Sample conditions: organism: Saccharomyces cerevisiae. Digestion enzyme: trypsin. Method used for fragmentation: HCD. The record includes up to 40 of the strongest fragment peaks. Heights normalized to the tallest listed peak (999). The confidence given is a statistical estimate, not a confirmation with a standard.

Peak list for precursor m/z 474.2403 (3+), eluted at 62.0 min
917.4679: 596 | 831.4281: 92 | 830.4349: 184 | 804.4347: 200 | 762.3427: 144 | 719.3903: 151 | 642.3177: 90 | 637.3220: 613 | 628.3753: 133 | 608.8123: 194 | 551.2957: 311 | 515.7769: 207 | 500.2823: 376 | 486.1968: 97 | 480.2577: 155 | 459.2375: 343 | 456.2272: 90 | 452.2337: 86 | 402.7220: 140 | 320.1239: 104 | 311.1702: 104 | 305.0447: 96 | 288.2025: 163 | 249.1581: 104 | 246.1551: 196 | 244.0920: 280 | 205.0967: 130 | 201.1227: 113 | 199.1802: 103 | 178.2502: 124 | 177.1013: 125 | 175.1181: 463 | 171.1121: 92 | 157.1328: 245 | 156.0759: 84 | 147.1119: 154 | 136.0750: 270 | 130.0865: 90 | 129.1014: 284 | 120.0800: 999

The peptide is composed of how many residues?
13 residues.

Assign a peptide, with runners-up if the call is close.
1. FGDAISSDKPIDR	near certain, 99%

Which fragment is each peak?
120.0800,imm F
175.1181,y1
177.1013,a2
201.1227,internal IS
205.0967,b2
244.0920,internal GDA
320.1239,b3
459.2375,y8²⁺
500.2823,y4
515.7769,y9²⁺
551.2957,y10²⁺
608.8123,y11²⁺
628.3753,y5
637.3220,y12²⁺
830.4349,y7
917.4679,y8